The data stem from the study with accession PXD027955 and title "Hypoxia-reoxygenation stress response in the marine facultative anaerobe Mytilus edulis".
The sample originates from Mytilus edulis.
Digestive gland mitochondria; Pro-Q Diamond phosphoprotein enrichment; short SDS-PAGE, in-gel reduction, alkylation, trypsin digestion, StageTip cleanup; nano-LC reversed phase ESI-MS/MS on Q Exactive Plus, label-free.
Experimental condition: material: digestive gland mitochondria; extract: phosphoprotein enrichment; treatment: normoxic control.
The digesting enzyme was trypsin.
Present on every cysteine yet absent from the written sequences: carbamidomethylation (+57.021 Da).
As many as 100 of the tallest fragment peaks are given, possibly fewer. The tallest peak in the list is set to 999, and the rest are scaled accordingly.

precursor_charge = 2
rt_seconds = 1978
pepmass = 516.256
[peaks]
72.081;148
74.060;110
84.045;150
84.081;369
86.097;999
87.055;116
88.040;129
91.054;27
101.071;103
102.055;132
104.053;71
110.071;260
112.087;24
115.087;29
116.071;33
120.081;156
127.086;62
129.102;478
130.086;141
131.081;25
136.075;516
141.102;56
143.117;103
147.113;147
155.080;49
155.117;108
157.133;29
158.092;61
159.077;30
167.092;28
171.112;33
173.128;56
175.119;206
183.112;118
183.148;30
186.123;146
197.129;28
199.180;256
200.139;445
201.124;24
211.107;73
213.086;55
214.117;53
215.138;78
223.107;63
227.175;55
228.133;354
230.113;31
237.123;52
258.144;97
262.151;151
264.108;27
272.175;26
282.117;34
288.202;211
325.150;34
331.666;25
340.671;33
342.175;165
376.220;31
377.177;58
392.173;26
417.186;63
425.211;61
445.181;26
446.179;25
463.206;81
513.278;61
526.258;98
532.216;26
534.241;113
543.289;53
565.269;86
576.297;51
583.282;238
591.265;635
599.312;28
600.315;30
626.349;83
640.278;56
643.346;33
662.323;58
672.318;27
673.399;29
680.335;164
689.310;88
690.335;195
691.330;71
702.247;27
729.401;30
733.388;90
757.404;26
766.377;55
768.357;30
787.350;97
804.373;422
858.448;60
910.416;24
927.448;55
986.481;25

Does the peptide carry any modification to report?
None to report.

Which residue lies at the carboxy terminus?
Arginine (R)

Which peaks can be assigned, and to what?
[(175.12, "y1"), (392.17, "y3"), (463.21, "y4"), (534.24, "y5"), (591.27, "y6"), (690.34, "y7"), (804.37, "y8"), (228.13, "b2"), (342.18, "b3"), (158.09, "y1-NH3"), (446.18, "y4-NH3"), (787.35, "y8-NH3"), (211.11, "b2-NH3"), (325.15, "b3-NH3"), (87.06, "a1"), (200.14, "a2"), (72.08, "immonium V"), (86.10, "immonium L/I"), (112.09, "immonium R-NH3")]

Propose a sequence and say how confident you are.
1. NLNVGAACGR | 0.99